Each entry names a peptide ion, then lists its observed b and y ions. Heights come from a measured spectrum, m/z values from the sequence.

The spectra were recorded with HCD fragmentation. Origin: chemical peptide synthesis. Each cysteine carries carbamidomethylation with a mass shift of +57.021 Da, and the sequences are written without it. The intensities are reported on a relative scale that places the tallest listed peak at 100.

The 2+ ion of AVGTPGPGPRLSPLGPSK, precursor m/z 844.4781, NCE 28
m/z=147.113, y=4, ann=y1
m/z=171.113, y=7, ann=b2
m/z=228.134, y=6, ann=b3
m/z=234.145, y=2, ann=y2
m/z=329.182, y=9, ann=b4
m/z=331.198, y=15, ann=y3
m/z=388.219, y=18, ann=y4
m/z=426.235, y=1, ann=b5
m/z=598.356, y=10, ann=y6
m/z=603.354, y=5, ann=y12^2
m/z=631.864, y=1, ann=y13^2
m/z=680.391, y=100, ann=y14^2
m/z=685.388, y=2, ann=y7
m/z=730.915, y=7, ann=y15^2
m/z=759.425, y=30, ann=y16^2
m/z=771.425, y=3, ann=b17^2
m/z=808.960, y=4, ann=y17^2
m/z=1003.568, y=1, ann=b11
m/z=1051.626, y=1, ann=y10
m/z=1090.600, y=11, ann=b12
m/z=1108.647, y=1, ann=y11
m/z=1187.653, y=1, ann=b13
m/z=1205.700, y=6, ann=y12
m/z=1262.722, y=5, ann=y13
m/z=1300.737, y=16, ann=b14
m/z=1357.759, y=16, ann=b15
m/z=1359.774, y=42, ann=y14
m/z=1517.844, y=5, ann=y16
m/z=1541.844, y=2, ann=b17

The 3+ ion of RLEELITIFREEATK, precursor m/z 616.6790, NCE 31
m/z=147.113, y=60, ann=y1
m/z=248.160, y=29, ann=y2
m/z=264.642, y=2, ann=b4^2
m/z=319.198, y=22, ann=y3
m/z=321.184, y=3, ann=b5^2
m/z=377.727, y=3, ann=b6^2
m/z=399.235, y=7, ann=b3
m/z=428.250, y=11, ann=b7^2
m/z=440.730, y=7, ann=y7^2
m/z=448.240, y=7, ann=y4
m/z=497.272, y=8, ann=y8^2
m/z=528.278, y=38, ann=b4
m/z=547.796, y=17, ann=y9^2
m/z=577.283, y=6, ann=y5
m/z=604.338, y=6, ann=y10^2
m/z=636.377, y=9, ann=b10^2
m/z=641.362, y=76, ann=b5
m/z=660.880, y=6, ann=y11^2
m/z=700.898, y=14, ann=b11^2
m/z=725.401, y=3, ann=y12^2
m/z=733.384, y=7, ann=y6
m/z=754.446, y=35, ann=b6
m/z=765.420, y=86, ann=b12^2
m/z=789.922, y=2, ann=y13^2
m/z=800.938, y=89, ann=b13^2
m/z=846.464, y=5, ann=y14^2
m/z=851.462, y=100, ann=b14^2
m/z=855.493, y=19, ann=b7
m/z=880.452, y=26, ann=y7
m/z=968.578, y=8, ann=b8
m/z=993.536, y=17, ann=y8
m/z=1094.584, y=29, ann=y9
m/z=1207.668, y=3, ann=y10

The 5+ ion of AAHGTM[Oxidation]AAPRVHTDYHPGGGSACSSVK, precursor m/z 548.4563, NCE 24
m/z=143.081, y=2, ann=b2
m/z=147.113, y=5, ann=y1
m/z=210.626, y=1, ann=y4^2
m/z=246.181, y=1, ann=y2
m/z=280.140, y=7, ann=b3
m/z=290.642, y=4, ann=y5^2
m/z=293.126, y=3, ann=b6^2
m/z=326.160, y=3, ann=y6^2
m/z=328.645, y=12, ann=b7^2
m/z=333.213, y=3, ann=y3
m/z=337.162, y=1, ann=b4
m/z=364.163, y=7, ann=b8^2
m/z=369.676, y=2, ann=y7^2
m/z=406.205, y=4, ann=b12^3
m/z=420.245, y=11, ann=y4
m/z=439.888, y=3, ann=b13^3
m/z=478.230, y=4, ann=b14^3
m/z=503.735, y=100, ann=y11^2
m/z=508.225, y=5, ann=y15^3
m/z=572.264, y=6, ann=y12^2
m/z=578.271, y=55, ann=b16^3
m/z=580.276, y=16, ann=y5
m/z=608.804, y=8, ann=b12^2
m/z=651.313, y=7, ann=y6
m/z=653.796, y=5, ann=y13^2
m/z=656.282, y=9, ann=b7
m/z=667.643, y=3, ann=b20^3
m/z=671.318, y=49, ann=y19^3
m/z=694.997, y=2, ann=y20^3
m/z=696.654, y=8, ann=b21^3
m/z=711.309, y=5, ann=y14^2
m/z=716.841, y=4, ann=b14^2
m/z=718.676, y=8, ann=y21^3
m/z=720.333, y=9, ann=b22^3
m/z=727.319, y=3, ann=b8
m/z=761.833, y=3, ann=y15^2
m/z=767.688, y=2, ann=y22^3
m/z=795.367, y=2, ann=y8
m/z=798.373, y=7, ann=b15^2
m/z=852.388, y=5, ann=y9
m/z=909.409, y=3, ann=y10
m/z=1006.462, y=2, ann=y11
m/z=1006.474, y=2, ann=y19^2

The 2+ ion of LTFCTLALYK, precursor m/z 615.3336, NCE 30
m/z=147.113, y=18, ann=y1
m/z=215.139, y=58, ann=b2
m/z=310.176, y=30, ann=y2
m/z=362.207, y=1, ann=b3
m/z=423.260, y=20, ann=y3
m/z=434.733, y=11, ann=y7^2
m/z=494.297, y=26, ann=y4
m/z=508.268, y=39, ann=y8^2
m/z=522.238, y=4, ann=b4
m/z=558.792, y=6, ann=y9^2
m/z=607.381, y=21, ann=y5
m/z=623.286, y=1, ann=b5
m/z=708.429, y=71, ann=y6
m/z=736.370, y=1, ann=b6
m/z=807.407, y=3, ann=b7
m/z=868.460, y=95, ann=y7
m/z=920.491, y=1, ann=b8
m/z=1015.528, y=100, ann=y8
m/z=1116.576, y=31, ann=y9

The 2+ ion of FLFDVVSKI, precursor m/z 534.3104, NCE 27
m/z=132.102, y=3, ann=y1
m/z=260.197, y=7, ann=y2
m/z=261.160, y=41, ann=b2
m/z=347.229, y=14, ann=y3
m/z=404.234, y=3, ann=y7^2
m/z=408.228, y=3, ann=b3
m/z=446.297, y=12, ann=y4
m/z=460.776, y=1, ann=y8^2
m/z=523.255, y=5, ann=b4
m/z=545.366, y=11, ann=y5
m/z=622.324, y=4, ann=b5
m/z=660.393, y=20, ann=y6
m/z=721.392, y=2, ann=b6
m/z=807.461, y=100, ann=y7
m/z=920.545, y=11, ann=y8
m/z=936.519, y=2, ann=b8

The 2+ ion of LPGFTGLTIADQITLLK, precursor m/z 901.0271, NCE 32
m/z=147.113, y=17, ann=y1
m/z=211.144, y=15, ann=b2
m/z=260.197, y=26, ann=y2
m/z=268.166, y=16, ann=b3
m/z=373.281, y=11, ann=y3
m/z=415.234, y=11, ann=b4
m/z=474.329, y=31, ann=y4
m/z=573.303, y=21, ann=b6
m/z=686.387, y=12, ann=b7
m/z=715.471, y=18, ann=y6
m/z=787.435, y=10, ann=b8
m/z=830.498, y=17, ann=y7
m/z=844.485, y=49, ann=y16^2
m/z=901.535, y=100, ann=y8
m/z=971.556, y=13, ann=b10
m/z=1014.619, y=33, ann=y9
m/z=1086.583, y=19, ann=b11
m/z=1115.667, y=55, ann=y10
m/z=1214.642, y=17, ann=b12
m/z=1228.751, y=11, ann=y11
m/z=1285.773, y=36, ann=y12
m/z=1386.820, y=30, ann=y13
m/z=1590.910, y=15, ann=y15

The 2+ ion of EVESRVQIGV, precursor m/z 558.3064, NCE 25
m/z=118.086, y=20, ann=y1
m/z=175.108, y=100, ann=y2
m/z=229.118, y=30, ann=b2
m/z=288.192, y=47, ann=y3
m/z=358.161, y=3, ann=b3
m/z=414.714, y=17, ann=b7^2
m/z=416.250, y=7, ann=y4
m/z=444.251, y=4, ann=y8^2
m/z=471.256, y=20, ann=b8^2
m/z=493.785, y=2, ann=y9^2
m/z=499.767, y=8, ann=b9^2
m/z=601.294, y=8, ann=b5
m/z=671.420, y=8, ann=y6
m/z=700.362, y=12, ann=b6
m/z=758.452, y=31, ann=y7
m/z=828.421, y=62, ann=b7
m/z=887.495, y=99, ann=y8
m/z=941.505, y=37, ann=b8
m/z=998.527, y=11, ann=b9

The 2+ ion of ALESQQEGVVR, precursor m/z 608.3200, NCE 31
m/z=175.119, y=30, ann=y1
m/z=185.128, y=90, ann=b2
m/z=274.187, y=24, ann=y2
m/z=314.171, y=19, ann=b3
m/z=373.256, y=5, ann=y3
m/z=401.203, y=4, ann=b4
m/z=408.222, y=5, ann=y7^2
m/z=430.277, y=45, ann=y4
m/z=451.738, y=5, ann=y8^2
m/z=516.259, y=10, ann=y9^2
m/z=529.262, y=5, ann=b5
m/z=559.320, y=42, ann=y5
m/z=572.801, y=7, ann=y10^2
m/z=657.320, y=6, ann=b6
m/z=687.378, y=61, ann=y6
m/z=815.437, y=28, ann=y7
m/z=902.469, y=100, ann=y8
m/z=1031.512, y=77, ann=y9

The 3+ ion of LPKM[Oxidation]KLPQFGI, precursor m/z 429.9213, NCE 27
m/z=132.102, y=72, ann=y1
m/z=189.123, y=56, ann=y2
m/z=211.144, y=14, ann=b2
m/z=307.688, y=10, ann=b5^2
m/z=336.192, y=13, ann=y3
m/z=339.239, y=5, ann=b3
m/z=364.230, y=12, ann=b6^2
m/z=412.757, y=5, ann=b7^2
m/z=464.250, y=2, ann=y4
m/z=476.786, y=58, ann=b8^2
m/z=486.274, y=6, ann=b4
m/z=539.310, y=6, ann=y9^2
m/z=550.320, y=28, ann=b9^2
m/z=561.303, y=26, ann=y5
m/z=578.831, y=100, ann=b10^2
m/z=587.836, y=47, ann=y10^2
m/z=614.369, y=15, ann=b5
m/z=674.387, y=2, ann=y6
m/z=727.453, y=15, ann=b6
m/z=802.482, y=1, ann=y7
m/z=949.518, y=3, ann=y8
m/z=952.565, y=1, ann=b8

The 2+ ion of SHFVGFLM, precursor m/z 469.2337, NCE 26
m/z=150.058, y=91, ann=y1
m/z=225.098, y=7, ann=b2
m/z=263.142, y=20, ann=y2
m/z=338.166, y=1, ann=b6^2
m/z=372.167, y=10, ann=b3
m/z=394.708, y=1, ann=b7^2
m/z=467.232, y=1, ann=y4
m/z=471.235, y=8, ann=b4
m/z=528.257, y=12, ann=b5
m/z=675.325, y=100, ann=b6
m/z=788.409, y=62, ann=b7